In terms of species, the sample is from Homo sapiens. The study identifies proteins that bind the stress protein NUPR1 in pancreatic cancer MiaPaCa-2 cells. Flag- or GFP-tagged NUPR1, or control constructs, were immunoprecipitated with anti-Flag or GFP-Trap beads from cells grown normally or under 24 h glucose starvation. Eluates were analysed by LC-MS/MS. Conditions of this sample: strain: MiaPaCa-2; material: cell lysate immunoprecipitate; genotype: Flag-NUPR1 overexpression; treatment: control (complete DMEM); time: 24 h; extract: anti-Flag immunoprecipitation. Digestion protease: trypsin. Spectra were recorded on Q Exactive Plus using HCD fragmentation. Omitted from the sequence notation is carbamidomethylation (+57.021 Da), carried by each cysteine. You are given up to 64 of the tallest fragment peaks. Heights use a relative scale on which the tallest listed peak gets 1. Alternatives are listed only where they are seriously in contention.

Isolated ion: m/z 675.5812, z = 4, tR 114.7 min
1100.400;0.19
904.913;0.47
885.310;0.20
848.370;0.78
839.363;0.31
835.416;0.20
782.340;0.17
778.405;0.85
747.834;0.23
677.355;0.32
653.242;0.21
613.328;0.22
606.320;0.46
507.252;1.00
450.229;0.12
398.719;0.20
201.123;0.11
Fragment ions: 201.123 (a2); 450.229 (y4); 507.252 (y5); 606.320 (y6); 677.355 (y7); 747.834 (b13 2+); 778.405 (y8); 782.340 (b14-H2O 2+); 839.363 (b15-H2O 2+); 848.370 (b15 2+); 904.913 (b16 2+)
Peptide call: LDLSHCSHLTDQSSNLLTAVGSSTR (prob. 90%)
Modifications: only the fixed ones | Formula: C110H183N35O42S | Theoretical neutral mass: 2698.2981 Da | Backbone bonds with an ion: 8 of 24 | Species: Homo sapiens | Residues whose order the peaks leave open: L1-S13, S14-N15, S22-R25